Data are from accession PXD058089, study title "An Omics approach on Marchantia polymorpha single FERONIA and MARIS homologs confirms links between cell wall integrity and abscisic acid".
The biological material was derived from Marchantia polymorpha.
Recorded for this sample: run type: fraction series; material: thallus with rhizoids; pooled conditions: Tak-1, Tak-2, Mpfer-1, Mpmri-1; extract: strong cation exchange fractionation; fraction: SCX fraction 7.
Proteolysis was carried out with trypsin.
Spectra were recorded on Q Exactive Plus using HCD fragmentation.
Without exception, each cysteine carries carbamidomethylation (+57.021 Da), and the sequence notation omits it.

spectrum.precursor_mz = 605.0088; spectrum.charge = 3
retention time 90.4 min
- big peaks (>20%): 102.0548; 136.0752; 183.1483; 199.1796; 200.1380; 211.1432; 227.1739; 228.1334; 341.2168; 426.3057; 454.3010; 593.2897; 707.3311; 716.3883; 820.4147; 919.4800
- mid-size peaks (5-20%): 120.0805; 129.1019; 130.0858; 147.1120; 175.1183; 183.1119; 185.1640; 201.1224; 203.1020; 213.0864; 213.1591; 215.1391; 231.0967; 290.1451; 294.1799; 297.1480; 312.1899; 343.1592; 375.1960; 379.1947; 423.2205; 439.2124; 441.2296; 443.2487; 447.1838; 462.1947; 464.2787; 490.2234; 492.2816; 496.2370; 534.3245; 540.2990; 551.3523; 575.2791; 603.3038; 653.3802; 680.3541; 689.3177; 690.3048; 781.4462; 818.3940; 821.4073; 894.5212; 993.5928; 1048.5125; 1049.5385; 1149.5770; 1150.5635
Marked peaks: 593.29 = y5; 707.33 = y6; 341.22 = b3; 820.41 = y7; 183.15 = int. IP-CO; 199.18 = a2; 227.17 = b2; 200.14 = int. LN-CO; 211.14 = int. IP; 228.13 = int. LN; 919.48 = y8; 454.30 = b4; 102.05 = immonium E; 136.08 = immonium Y; 426.31 = a4; 1149.58 = y10; 894.52 = b8; 441.23 = int. PITE; 551.35 = b5; 447.18 = int. PGYE; 231.10 = int. TE; 147.11 = y1; 540.30 = int. PITEV; 312.19 = int. PIT; 294.18 = int. PIT-H2O; 653.38 = int. PITEVI; 130.09 = y1-NH3; 439.21 = y3; 297.15 = y5++; 680.35 = y12++; 129.10 = y1-H2O; 496.24 = y4; 185.16 = int. VI-CO; 213.09 = int. TE-H2O; 993.59 = b9; 215.14 = int. IT; 534.32 = b5-NH3; 575.28 = y5-H2O; 203.10 = int. TE-CO; 443.25 = int. ITEV; 690.30 = y6-NH3; 213.16 = int. VI; 689.32 = y6-H2O
Candidate sequences: {"LLNIPITEVINPGYEK": 0.99}
PTMs: none
Formula: C84H137N19O25
Calculated monoisotopic mass: 1812.0033 Da
Precursor error: +0.7 ppm
Share of listed intensity explained: 80%
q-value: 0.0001
Measured neutral mass: 1812.005 Da